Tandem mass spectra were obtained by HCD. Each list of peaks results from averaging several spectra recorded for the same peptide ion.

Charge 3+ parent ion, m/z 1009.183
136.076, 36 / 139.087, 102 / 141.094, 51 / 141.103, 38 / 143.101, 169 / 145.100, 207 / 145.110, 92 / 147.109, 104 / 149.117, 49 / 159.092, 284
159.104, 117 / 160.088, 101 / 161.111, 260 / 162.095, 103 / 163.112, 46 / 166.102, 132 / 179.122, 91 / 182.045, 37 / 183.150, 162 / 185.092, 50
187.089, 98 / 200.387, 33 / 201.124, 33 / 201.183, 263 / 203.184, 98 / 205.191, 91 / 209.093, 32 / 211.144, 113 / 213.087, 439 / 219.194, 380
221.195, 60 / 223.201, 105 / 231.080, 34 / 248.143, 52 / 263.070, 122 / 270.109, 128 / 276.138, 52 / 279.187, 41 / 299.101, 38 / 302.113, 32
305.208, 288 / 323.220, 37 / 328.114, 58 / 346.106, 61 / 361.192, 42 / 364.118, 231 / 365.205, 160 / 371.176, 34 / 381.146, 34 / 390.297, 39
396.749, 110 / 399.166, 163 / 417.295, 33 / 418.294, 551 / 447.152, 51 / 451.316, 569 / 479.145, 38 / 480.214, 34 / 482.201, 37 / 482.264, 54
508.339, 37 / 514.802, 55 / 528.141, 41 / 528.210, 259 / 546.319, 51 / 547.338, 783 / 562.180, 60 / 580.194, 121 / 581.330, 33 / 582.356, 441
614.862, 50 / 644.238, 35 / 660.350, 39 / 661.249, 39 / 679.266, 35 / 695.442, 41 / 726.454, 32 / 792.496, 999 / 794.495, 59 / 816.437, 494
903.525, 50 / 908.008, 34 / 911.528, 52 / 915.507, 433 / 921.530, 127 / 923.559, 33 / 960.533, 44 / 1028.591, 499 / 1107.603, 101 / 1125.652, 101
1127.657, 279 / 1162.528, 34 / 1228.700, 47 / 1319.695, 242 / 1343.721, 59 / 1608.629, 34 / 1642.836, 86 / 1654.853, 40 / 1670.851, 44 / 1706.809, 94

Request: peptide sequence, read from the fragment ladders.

The precursor at m/z 1009.183 with charge 3+ has a neutral mass of 3024.527 Da.

y series, read from the C-terminus, beginning at water plus a proton (19.018):
y1 451.316: +432.298 = K(+304.21)
y2 582.356: +131.040 = M
y3 695.442: +113.086 = L/I
y4 792.496: +97.054 = P
y5 921.530: +129.034 = E
y6 1107.603: +186.073 = W
y8 1319.695: +212.092 = a gap consistent with D + P
Beyond the last y ion, up to the whole peptide (MH+): 1705.84 = a stretch of undetermined residues

b ladder, starting at 1.007 for a proton, read from the N-terminus:
b1 418.294: +417.287 = L/I with the terminal +304.21
b2 547.338: +129.044 = E
b? 816.437: +269.099 = a stretch of undetermined residues
b? 915.507: +99.070 = V
b? 1028.591: +113.084 = L/I
b? 1127.657: +99.066 = V
b? 1228.700: +101.043 = T
b? 1343.721: +115.021 = D

Joining the ladders at b 1343.721 and y 1319.695: 363.13 = a stretch of undetermined residues

That gives [+304.2054]-LE<gap 269.099>VLVTD<gap 363.13><gap 212.092>WEPLMK[+304.2054]; these steps do not settle the rest. L = Leu or Ile.

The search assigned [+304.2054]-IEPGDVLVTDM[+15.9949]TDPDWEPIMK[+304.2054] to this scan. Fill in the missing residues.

269.099 Da is PGD, whose residues add up to 269.101.
363.13 Da is M[+15.9949]TD, whose residues add up to 363.110.
212.092 Da is PD, whose residues add up to 212.080.
Calculated mass 3024.529 Da; observed 3024.527 Da.

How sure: 0.99
Fragment annotation:
- Imm-W, 159.092
- int. PI-CO, 183.150
- int. DP-CO, 185.092
- int. VT, 201.124
- int. PI, 211.144
- int. DP, 213.087
- int. DM[+15.9949], 263.070
- int. PGD, 270.109
- int. DW, 302.113
- tag ion, 305.208
- int. DPD, 328.114
- int. TDM[+15.9949]-H2O, 346.106
- int. TDM[+15.9949], 364.118
- a1, 390.297
- y4(2+), 396.749
- int. PDW, 399.166
- b1, 418.294
- y1, 451.316
- int. DM[+15.9949]TD, 479.145
- int. PGDVL, 482.264
- int. PDWE, 528.210
- b2, 547.338
- int. PGDVLV, 581.330
- y2, 582.356
- y8(2+), 660.350
- y3, 695.442
- y4, 792.496
- b5, 816.437
- y5-H2O, 903.525
- b6, 915.507
- y5, 921.530
- b7, 1028.591
- y6, 1107.603
- b8, 1127.657
- b9, 1228.700
- y8, 1319.695
- b10, 1343.721
- b13-CH4SO, 1642.836